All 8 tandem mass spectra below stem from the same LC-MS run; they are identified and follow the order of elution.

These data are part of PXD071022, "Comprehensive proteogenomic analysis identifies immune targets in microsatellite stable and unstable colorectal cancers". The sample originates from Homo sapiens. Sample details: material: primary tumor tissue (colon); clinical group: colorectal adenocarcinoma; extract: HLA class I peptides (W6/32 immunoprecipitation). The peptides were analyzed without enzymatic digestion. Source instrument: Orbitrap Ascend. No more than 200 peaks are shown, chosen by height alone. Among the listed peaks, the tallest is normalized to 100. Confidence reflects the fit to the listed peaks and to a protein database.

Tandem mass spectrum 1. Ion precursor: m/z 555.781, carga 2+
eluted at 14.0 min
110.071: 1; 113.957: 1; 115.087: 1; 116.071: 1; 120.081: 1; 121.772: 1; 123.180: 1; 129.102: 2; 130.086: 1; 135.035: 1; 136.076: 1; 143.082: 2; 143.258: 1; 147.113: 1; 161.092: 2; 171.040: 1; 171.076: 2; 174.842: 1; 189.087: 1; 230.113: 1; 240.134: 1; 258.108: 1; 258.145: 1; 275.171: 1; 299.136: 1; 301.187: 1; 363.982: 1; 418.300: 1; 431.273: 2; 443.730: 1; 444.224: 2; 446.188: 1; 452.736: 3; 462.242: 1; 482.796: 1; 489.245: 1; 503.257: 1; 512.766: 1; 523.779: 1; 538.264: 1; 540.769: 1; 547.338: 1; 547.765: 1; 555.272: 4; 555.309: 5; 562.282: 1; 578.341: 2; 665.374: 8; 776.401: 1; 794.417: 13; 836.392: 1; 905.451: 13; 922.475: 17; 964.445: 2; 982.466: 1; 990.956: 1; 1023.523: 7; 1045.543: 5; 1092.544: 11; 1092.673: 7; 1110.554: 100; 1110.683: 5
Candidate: STQESFRQK (firm)
Share of listed intensity explained: 75% | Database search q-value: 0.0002 | From protein: Inactive tyrosine-protein kinase PRAG1 (PRAG1, Q86YV5) | Residues: 202-210
Matched peaks:
120.081 imm F
129.102 y1-H2O+
130.086 y1-NH3+
147.113 y1+
161.092 a2+
171.076 b2-H2O+
189.087 b2+
258.145 y2-NH3+
275.171 y2+
299.136 b3-H2O+
431.273 y3+
446.188 b4+
452.736 y7-H2O++
503.257 y8-H2O++
578.341 y4+
665.374 y5+
776.401 y6-H2O+
794.417 y6+
836.392 b7+
905.451 y7-NH3+
922.475 y7+
964.445 b8+
1023.523 y8+
1110.554 parent+

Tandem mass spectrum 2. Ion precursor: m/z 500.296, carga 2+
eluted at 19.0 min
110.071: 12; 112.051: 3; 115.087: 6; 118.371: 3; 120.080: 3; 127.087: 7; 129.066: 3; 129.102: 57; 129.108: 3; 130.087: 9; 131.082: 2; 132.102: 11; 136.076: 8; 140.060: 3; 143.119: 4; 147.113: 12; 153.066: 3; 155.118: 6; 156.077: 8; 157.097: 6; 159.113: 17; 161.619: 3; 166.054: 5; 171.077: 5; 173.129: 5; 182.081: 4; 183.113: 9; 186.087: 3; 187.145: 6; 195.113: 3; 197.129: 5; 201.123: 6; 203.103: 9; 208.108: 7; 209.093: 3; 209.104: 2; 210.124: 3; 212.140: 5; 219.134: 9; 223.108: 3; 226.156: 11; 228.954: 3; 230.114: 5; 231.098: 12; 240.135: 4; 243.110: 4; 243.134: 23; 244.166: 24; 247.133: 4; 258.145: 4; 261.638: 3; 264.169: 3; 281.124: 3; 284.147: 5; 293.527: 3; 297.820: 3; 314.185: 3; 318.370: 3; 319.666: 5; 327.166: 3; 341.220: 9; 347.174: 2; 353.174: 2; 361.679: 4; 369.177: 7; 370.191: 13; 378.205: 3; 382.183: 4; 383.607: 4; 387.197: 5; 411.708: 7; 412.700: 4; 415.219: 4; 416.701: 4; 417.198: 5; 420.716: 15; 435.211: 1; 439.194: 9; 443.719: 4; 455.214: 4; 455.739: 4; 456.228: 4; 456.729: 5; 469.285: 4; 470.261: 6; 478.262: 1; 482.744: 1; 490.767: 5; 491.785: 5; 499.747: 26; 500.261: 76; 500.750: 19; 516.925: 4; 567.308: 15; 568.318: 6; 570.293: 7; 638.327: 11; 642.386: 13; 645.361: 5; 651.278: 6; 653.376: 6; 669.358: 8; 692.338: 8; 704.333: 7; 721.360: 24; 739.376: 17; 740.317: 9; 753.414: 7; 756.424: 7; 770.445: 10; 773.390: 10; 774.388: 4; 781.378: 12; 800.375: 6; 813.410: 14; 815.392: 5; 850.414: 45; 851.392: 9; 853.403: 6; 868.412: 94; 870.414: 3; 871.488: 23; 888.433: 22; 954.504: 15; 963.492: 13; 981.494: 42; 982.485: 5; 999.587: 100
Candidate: KTQPTSLPK (good)
Share of listed intensity explained: 22% | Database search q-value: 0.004 | From protein: Microtubule-associated protein 4 (MAP4, P27816) | Residues: 718-726
Matched peaks:
129.102 y1-H2O+
130.087 y1-NH3+
147.113 y1+
212.140 b2-H2O+
226.156 y2-H2O+
244.166 y2+
491.785 parent-NH3++
642.386 y6+
753.414 y7-NH3+
756.424 b7+
770.445 y7+
871.488 y8+
999.587 parent+
Likely interfering peptide: KATEHATEL (2+), giving y1+ 132.102, y5+ 570.293, b6+ 638.327, b7+ 739.376, y7+ 800.375, b8+ 868.412

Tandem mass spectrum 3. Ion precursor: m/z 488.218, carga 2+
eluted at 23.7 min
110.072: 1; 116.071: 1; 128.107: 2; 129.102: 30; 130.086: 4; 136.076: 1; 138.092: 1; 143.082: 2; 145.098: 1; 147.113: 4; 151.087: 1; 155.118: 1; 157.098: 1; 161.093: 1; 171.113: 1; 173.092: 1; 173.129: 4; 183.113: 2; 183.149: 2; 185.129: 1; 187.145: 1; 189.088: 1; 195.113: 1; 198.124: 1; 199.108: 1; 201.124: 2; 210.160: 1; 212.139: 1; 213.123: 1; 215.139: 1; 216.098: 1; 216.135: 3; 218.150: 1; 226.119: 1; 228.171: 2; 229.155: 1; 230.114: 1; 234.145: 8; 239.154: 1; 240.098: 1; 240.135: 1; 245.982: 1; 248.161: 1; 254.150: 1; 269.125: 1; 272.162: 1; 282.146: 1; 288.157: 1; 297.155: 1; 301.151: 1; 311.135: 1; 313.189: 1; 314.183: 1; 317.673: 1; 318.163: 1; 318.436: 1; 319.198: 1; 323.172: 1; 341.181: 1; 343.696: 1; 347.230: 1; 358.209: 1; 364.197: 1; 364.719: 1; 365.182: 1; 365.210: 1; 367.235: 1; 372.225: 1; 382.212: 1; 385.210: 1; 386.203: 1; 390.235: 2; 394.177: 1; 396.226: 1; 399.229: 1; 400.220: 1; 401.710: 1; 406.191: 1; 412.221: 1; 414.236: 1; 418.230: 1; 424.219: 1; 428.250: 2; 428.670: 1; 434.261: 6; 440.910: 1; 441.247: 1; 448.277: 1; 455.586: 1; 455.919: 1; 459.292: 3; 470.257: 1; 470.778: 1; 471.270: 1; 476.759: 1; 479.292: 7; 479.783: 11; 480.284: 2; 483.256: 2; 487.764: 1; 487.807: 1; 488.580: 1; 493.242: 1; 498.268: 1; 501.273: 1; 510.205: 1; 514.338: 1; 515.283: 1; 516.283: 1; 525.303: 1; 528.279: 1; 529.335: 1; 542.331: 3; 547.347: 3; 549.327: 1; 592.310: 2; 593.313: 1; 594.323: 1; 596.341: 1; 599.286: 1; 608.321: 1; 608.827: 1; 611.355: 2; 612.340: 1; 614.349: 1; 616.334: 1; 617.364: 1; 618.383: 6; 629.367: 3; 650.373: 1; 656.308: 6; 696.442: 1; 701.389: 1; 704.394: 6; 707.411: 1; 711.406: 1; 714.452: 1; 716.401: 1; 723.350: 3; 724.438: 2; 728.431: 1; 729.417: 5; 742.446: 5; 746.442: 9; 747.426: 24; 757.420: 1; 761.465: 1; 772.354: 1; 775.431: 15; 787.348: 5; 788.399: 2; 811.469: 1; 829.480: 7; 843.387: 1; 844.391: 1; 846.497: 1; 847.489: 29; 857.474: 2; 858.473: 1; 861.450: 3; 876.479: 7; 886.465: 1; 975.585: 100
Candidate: STMGYM(ox)AAK (good)
Share of listed intensity explained: 14% | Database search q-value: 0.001 | From protein: Heat shock protein HSP 90-alpha (HSP90AA1, P07900) | Residues: 623-631
Matched peaks:
129.102 y1-H2O+
130.086 y1-NH3+
136.076 imm Y
147.113 y1+
161.093 a2+
189.088 b2+
201.124 y2-NH3+
218.150 y2+
272.162 y3-NH3+
372.225 y4-CH4SO+
394.177 y7++
592.310 y6-CH4SO+
593.313 y6-CH4SO+ 13C
599.286 y5+
656.308 y6+
723.350 y7-CH4SO+
787.348 y7+
Likely interfering peptide: KTQAISISK (2+), giving y2+ 234.145, y3+ 347.230, b3+ 358.209, y4+ 434.261, b5+ 542.331, y5+ 547.347, y6+ 618.383, b7+ 742.446, y7+ 746.442, b8+ 829.480, y8+ 847.489

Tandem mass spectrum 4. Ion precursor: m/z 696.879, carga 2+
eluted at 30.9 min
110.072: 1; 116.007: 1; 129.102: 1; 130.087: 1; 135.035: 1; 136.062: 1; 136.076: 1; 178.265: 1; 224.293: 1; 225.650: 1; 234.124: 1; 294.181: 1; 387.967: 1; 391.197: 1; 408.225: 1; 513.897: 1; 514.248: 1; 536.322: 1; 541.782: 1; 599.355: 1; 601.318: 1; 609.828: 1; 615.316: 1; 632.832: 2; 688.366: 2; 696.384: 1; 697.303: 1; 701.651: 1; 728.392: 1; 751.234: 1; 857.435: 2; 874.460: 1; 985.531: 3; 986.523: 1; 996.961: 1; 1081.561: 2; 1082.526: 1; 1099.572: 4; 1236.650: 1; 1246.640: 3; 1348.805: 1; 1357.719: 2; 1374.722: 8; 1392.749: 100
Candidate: RVITEEEKNFK (good)
Share of listed intensity explained: 82% | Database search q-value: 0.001 | From protein: Large ribosomal subunit protein eL13 (RPL13, P26373) | Residues: 167-177
Matched peaks:
129.102 y1-H2O+
130.087 y1-NH3+
294.181 y2+
391.197 y3-NH3+
408.225 y3+
536.322 y4+
541.782 b9-NH3++
599.355 b5+
615.316 b10-NH3++
688.366 parent-NH3++
728.392 b6+
857.435 b7+
985.531 b8+
1081.561 b9-H2O+
1099.572 b9+
1236.650 y10+
1246.640 b10+
1392.749 parent+

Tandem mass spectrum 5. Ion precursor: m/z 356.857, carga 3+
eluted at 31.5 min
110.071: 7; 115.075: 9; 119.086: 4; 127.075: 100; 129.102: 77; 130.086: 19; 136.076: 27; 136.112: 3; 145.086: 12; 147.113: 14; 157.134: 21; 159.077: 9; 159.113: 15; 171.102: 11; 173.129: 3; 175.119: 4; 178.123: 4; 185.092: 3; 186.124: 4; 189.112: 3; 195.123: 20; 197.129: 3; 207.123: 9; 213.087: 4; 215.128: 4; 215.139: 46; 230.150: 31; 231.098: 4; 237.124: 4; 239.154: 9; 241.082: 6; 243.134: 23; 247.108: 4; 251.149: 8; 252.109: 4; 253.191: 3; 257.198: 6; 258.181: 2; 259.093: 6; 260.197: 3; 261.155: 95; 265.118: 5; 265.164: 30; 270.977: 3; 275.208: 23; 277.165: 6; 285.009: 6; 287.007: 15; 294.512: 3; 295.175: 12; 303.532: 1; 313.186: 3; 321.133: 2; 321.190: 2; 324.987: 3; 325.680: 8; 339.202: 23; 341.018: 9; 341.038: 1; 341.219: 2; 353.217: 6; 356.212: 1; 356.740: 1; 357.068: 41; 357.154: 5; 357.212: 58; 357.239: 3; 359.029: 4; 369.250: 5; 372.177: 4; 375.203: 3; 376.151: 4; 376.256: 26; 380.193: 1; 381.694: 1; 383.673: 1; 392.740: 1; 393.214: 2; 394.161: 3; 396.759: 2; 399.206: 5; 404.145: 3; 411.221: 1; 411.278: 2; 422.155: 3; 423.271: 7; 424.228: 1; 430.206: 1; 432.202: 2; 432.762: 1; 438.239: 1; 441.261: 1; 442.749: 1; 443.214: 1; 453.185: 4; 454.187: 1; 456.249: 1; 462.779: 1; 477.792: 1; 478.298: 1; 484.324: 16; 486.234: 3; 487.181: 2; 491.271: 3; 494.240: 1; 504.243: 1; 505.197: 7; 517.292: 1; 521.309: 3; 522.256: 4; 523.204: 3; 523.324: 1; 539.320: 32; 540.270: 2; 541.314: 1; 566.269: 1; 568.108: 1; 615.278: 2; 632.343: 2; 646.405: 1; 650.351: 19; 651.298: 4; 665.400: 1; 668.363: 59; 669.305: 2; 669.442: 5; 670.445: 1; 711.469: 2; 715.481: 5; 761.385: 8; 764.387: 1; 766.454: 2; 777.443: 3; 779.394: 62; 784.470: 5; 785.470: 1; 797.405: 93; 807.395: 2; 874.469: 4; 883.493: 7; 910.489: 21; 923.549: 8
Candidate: SALEEYTKK (firm)
Share of listed intensity explained: 54% | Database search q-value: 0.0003 | From protein: Apolipoprotein A-I (APOA1, P02647) | Residues: 255-263
Matched peaks:
129.102 y1-H2O+
130.086 y1-NH3+
136.076 imm Y
147.113 y1+
159.077 b2+
215.139 int(LE-CO)
230.150 int(TK)
231.098 int(EE-CO)
237.124 int(YT-CO)
241.082 int(EE-H2O)
243.134 int(LE)
247.108 int(YT-H2O)
257.198 y2-H2O+
258.181 y2-NH3+
259.093 int(EE)
261.155 y4-H2O++
265.118 int(YT)
275.208 y2+
325.680 y5-H2O++
372.177 int(LEE)
375.203 int(YTK-H2O)
376.151 int(EYT-H2O)
376.256 y3+
393.214 int(YTK)
394.161 int(EYT)
399.206 y6++
404.145 int(EEY-H2O)
422.155 int(EEY)
443.214 int(ALEE)
491.271 y8++
521.309 y4-H2O+
522.256 int(EYTK)
523.204 int(EEYT)
539.320 y4+
650.351 y5-H2O+
668.363 y5+
779.394 y6-H2O+
797.405 y6+
910.489 y7+

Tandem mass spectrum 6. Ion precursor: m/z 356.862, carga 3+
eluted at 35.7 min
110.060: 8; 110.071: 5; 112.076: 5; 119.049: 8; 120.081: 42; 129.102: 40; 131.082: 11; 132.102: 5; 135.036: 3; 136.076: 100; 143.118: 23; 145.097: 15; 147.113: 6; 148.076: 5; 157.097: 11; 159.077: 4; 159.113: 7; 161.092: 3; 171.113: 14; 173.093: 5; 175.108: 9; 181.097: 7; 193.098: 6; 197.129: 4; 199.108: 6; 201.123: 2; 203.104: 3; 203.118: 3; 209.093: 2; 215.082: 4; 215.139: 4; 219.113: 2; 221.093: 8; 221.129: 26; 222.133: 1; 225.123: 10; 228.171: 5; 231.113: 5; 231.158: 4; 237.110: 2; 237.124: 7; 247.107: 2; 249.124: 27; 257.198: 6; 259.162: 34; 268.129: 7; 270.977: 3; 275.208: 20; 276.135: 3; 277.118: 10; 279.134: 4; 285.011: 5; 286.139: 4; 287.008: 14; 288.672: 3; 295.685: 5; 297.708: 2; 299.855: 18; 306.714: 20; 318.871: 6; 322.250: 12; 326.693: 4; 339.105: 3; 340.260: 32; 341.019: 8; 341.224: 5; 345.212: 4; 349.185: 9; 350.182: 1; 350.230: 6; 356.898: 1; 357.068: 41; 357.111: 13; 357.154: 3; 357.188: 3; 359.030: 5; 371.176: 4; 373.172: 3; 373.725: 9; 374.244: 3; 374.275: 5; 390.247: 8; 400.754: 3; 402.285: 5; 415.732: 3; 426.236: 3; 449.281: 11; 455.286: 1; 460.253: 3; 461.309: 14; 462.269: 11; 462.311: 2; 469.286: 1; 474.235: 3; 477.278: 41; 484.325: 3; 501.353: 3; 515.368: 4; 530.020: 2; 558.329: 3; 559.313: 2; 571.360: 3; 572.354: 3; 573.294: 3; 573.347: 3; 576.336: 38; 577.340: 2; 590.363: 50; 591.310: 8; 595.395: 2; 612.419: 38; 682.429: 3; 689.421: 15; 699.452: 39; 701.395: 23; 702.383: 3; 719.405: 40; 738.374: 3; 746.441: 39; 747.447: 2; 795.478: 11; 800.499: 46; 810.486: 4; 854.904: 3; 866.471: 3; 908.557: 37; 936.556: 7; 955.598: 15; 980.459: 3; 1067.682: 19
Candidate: TTFELSSRK (firm)
Share of listed intensity explained: 20% | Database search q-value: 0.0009 | From protein: Protein furry homolog-like (FRYL, O94915) | Residues: 299-307
Matched peaks:
120.081 imm F
129.102 y1-H2O+
147.113 y1+
175.108 a2+
203.104 b2+
295.685 y5++
390.247 y3+
460.253 y4-NH3+
477.278 y4+
572.354 y5-H2O+
590.363 y5+
701.395 y6-H2O+
702.383 y6-NH3+
719.405 y6+
866.471 y7+
Likely interfering peptide: GTYGLDSVKK (3+), giving b2+ 159.077, y2+ 275.208, y3+ 374.275, y4+ 461.309, y5+ 576.336, y6+ 689.421, y7+ 746.441

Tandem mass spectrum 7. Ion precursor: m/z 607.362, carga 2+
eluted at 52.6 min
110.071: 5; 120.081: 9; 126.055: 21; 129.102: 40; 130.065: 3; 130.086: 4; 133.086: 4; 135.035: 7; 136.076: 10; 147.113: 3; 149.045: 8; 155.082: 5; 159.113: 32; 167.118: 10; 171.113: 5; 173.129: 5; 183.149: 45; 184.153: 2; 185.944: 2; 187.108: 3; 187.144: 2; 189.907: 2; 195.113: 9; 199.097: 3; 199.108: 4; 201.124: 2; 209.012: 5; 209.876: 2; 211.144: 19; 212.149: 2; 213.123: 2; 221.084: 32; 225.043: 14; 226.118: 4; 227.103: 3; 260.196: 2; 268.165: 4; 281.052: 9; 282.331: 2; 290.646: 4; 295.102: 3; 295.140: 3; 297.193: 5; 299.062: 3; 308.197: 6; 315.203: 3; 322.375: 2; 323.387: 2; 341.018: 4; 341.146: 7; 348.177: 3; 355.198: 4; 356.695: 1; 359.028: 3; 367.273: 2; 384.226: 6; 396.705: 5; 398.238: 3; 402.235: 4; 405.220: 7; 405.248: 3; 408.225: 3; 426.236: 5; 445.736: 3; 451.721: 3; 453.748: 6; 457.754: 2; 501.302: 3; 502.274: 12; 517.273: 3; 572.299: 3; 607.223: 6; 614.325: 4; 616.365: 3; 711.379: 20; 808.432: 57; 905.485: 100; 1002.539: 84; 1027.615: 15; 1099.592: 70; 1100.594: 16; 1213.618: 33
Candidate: SVKSVPENLLK (good)
Share of listed intensity explained: 15% | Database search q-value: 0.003 | From protein: Aminoacyl tRNA synthase complex-interacting multifunctional protein 2 (AIMP2, Q13155) | Residues: 157-167
Matched peaks:
129.102 y1-H2O+
130.086 y1-NH3+
147.113 y1+
159.113 a2+
187.108 b2+
260.196 y2+
297.193 b3-H2O+
315.203 b3+
355.198 b7-H2O++
384.226 b4-H2O+
398.238 y7-NH3++
402.235 b4+
501.302 b5+
616.365 y5+
1027.615 y9+

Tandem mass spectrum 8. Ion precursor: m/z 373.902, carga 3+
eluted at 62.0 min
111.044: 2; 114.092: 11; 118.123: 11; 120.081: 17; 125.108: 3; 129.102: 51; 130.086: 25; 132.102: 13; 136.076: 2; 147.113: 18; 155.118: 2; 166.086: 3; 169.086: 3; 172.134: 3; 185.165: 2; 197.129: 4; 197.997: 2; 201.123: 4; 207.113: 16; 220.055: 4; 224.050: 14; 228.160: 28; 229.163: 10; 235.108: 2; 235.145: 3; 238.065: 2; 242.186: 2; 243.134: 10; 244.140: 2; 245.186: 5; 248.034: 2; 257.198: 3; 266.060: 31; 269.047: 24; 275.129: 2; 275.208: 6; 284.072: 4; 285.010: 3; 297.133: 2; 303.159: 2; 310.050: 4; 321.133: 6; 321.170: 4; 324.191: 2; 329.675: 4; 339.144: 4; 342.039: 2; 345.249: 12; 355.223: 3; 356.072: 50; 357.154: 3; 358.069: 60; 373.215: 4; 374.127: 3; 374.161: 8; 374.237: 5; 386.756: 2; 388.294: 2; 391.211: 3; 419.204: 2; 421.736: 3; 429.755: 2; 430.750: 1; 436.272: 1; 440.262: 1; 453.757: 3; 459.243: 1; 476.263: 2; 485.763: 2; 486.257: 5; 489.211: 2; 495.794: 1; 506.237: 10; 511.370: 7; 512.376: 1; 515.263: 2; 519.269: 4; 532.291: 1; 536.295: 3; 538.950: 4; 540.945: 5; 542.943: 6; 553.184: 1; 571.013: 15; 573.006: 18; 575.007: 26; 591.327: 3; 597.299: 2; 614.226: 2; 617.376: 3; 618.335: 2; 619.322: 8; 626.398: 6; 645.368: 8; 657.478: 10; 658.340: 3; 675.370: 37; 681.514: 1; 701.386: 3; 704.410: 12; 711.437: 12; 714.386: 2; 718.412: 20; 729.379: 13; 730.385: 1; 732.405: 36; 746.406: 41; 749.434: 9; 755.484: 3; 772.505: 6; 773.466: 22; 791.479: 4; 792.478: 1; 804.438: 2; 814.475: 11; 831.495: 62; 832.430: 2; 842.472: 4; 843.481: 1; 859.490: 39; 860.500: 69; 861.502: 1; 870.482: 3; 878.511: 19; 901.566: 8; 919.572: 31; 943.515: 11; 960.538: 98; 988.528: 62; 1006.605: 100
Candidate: LSFDRILKK (firm)
Share of listed intensity explained: 24% | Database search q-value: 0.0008 | From protein: Tyrosine-protein kinase JAK1 (JAK1, P23458) | Residues: 573-581
Matched peaks:
120.081 imm F
129.102 y1-H2O+
130.086 y1-NH3+
147.113 y1+
201.123 b2+
257.198 y2-H2O+
275.208 y2+
386.756 y6++
388.294 y3+
591.327 a5+
619.322 b5+
657.478 y5+
704.410 a6+
732.405 b6+
755.484 y6-NH3+
772.505 y6+
901.566 y7-H2O+
919.572 y7+
1006.605 y8+